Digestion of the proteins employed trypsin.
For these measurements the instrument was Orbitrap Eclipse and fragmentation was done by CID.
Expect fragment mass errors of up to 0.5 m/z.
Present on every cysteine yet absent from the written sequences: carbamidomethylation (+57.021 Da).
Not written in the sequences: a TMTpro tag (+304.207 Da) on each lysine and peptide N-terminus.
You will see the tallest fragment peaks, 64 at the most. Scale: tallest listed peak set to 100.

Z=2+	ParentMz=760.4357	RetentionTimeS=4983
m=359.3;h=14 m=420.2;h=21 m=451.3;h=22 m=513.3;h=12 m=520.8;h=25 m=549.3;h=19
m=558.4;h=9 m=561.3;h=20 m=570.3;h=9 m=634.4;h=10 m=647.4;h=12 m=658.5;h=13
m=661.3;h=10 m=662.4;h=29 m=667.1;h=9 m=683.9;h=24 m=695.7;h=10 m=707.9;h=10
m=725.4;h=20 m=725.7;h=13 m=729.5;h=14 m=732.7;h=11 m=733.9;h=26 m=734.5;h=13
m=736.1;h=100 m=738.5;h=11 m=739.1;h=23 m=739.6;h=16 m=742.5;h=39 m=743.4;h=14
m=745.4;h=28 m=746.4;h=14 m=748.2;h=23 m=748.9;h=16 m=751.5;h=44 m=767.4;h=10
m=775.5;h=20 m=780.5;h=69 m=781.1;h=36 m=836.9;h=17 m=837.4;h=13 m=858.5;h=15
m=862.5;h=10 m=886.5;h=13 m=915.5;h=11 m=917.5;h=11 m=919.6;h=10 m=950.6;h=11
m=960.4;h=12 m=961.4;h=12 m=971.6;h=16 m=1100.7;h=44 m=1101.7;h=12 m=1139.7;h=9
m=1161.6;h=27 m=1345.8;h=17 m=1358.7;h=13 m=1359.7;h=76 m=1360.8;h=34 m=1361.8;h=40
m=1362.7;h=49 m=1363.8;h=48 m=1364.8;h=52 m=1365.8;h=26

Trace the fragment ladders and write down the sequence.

A precursor at m/z 760.4357 with charge 2+ means a neutral mass of 1518.857 Da.

For the y series, read from the C-terminus and start from water plus a proton (19.018):
y 359.3: +340.3 = a gap, left open
y 658.5: +299.2 = a gap that fits L/I + W (order open)
y 745.4: +86.9 = S
y 858.5: +113.1 = L/I
y 971.6: +113.1 = L/I
y 1100.7: +129.1 = E
Last y ion to MH+: 419.2 = D with the terminal +304.21

b series, read from the N-terminus, starting from a proton (1.007):
b1 420.2: +419.2 = D with the terminal +304.21
b2 549.3: +129.1 = E
b3 662.4: +113.1 = L/I
b4 775.5: +113.1 = L/I
b5 862.5: +87.0 = S
b6 919.6: +57.1 = G
b8 1161.6: +242.0 = a gap that fits E + L/I, or N + Q (order open)
b10 1345.8: +184.2 = a gap that fits A + L/I, or P + S (order open)
The gap from the last b ion to the whole peptide (MH+, less water) is 156.1, which corresponds to R

The steps fix DELLSG<242.0><184.2>R, where a mass stands for residues that they leave open. L = Leu or Ile.

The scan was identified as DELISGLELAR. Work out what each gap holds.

LE accounts for the 242.0 gap (calc. 242.127).
LA accounts for the 184.2 gap (calc. 184.121).
The whole peptide comes to 1518.858 Da, against 1518.857 measured.

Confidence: 99%
Fragment ions: 359.3: y3+, 658.5: y6+, 745.4: y7+, 858.5: y8+, 971.6: y9+, 1100.7: y10+, 420.2: b1+, 549.3: b2+, 662.4: b3+, 775.5: b4+, 862.5: b5+, 919.6: b6+, 1161.6: b8+, 1345.8: b10+, 634.4: a3+, 751.5: prec-H2O++, 746.4: y7+ iso1, 1101.7: y10+ iso1